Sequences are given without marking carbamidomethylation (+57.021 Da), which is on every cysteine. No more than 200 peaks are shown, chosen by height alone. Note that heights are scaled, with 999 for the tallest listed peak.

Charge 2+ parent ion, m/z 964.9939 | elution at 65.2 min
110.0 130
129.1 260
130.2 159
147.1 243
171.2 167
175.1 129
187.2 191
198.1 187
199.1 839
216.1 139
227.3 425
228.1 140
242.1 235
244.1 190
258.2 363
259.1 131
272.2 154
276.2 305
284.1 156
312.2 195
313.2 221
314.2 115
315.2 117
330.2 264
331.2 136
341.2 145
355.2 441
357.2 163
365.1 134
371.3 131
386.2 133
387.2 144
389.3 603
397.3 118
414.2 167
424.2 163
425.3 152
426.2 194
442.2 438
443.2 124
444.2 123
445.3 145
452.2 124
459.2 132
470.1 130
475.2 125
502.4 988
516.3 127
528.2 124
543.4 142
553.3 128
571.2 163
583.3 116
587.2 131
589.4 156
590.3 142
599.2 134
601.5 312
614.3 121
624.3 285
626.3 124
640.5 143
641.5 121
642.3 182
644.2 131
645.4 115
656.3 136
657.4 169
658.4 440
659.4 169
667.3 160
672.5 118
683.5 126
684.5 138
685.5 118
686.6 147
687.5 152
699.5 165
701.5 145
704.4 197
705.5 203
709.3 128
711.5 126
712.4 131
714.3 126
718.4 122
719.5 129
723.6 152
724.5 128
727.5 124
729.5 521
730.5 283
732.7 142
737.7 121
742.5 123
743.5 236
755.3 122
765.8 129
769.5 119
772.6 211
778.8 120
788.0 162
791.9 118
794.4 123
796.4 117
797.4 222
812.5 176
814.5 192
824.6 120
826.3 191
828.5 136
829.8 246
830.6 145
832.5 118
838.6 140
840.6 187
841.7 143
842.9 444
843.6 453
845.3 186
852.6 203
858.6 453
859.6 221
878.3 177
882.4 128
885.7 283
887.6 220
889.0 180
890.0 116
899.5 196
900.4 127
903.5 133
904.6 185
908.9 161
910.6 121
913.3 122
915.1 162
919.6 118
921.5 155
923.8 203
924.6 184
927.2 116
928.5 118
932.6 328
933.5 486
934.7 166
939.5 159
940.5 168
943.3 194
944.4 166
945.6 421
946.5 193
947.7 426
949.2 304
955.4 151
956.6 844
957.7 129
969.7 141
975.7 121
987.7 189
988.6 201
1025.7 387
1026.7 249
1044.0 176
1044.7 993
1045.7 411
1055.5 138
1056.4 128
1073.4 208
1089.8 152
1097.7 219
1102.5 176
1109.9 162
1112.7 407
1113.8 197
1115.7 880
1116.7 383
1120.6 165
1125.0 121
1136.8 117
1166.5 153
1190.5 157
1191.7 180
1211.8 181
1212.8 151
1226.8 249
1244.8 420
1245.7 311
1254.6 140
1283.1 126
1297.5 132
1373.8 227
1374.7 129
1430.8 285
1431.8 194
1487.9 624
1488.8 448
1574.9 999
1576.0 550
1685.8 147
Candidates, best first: {"LLQSGGEEAGEEAGVLLEK": "very high, 99%"}
Formula: C82H137N21O32
Monoisotopic mass: 1927.9739 Da
Precursor mass error: -0.3 ppm
Share of listed intensity explained: 35%
Protein: Uncharacterized protein (TGME49_269290, S8GIN8)
Position in protein: 2465-2483
Organism: Toxoplasma gondii
Measured neutral mass: 1927.973 Da
Order not fixed by the main ion series: G10-E11
Labelled peaks:
1574.9	y16
1044.7	y10
502.4	y4
1115.7	y11
199.1	a2
1487.9	y15
389.3	y3
1576.0	y16 isotope
729.5	y7
858.6	y8
1488.8	y15 isotope
355.2	b3
658.4	y6
227.3	b2
1244.8	y12
1045.7	y10 isotope
1116.7	y11 isotope
258.2	y2-H2O
601.5	y5
1245.7	y12 isotope
276.2	y2
1430.8	y14
730.5	y7 isotope
147.1	y1
1373.8	y13
797.4	b8-NH3
859.6	y8 isotope
1097.7	y11-H2O
1431.8	y14 isotope
814.5	b8
840.6	y8-H2O
657.4	a7
659.4	y6 isotope
1254.6	b13-NH3
371.3	y3-H2O
1374.7	y13 isotope
711.5	y7-H2O
685.5	b7
796.4	b8-H2O

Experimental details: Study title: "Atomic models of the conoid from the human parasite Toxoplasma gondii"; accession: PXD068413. In terms of species, the sample is from Toxoplasma gondii. Proteins were digested with trypsin. Instrument = Orbitrap Eclipse. Fragment m/z values are accurate only to about 0.5.